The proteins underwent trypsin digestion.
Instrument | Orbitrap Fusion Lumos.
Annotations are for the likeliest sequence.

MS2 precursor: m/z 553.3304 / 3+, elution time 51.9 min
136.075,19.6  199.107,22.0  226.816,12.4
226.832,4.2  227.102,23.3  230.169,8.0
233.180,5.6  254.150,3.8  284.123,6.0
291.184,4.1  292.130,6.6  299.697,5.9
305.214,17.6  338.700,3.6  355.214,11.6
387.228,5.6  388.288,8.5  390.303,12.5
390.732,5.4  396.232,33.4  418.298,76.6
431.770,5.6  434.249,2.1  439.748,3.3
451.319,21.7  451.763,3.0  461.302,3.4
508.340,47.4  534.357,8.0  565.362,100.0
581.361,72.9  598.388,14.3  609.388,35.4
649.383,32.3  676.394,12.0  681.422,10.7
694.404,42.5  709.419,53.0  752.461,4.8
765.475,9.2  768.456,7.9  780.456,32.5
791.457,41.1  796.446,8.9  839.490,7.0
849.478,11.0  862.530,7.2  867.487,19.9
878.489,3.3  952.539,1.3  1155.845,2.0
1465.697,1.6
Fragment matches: 508.340 y2, 609.388 y3, 649.383 b3, 451.319 y1, 305.214 whole tag, 765.475 y5, 796.446 b4, 534.357 b2, 768.456 a4, 862.530 y6, 431.770 y6^2+
Call: TK(tmtpro)DFPGVTGK(tmtpro) (near certain)
Calculated mass: 1656.9696 Da | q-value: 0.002 | Organism: Bdellovibrio bacteriovorus | Neutral mass: 1656.969 Da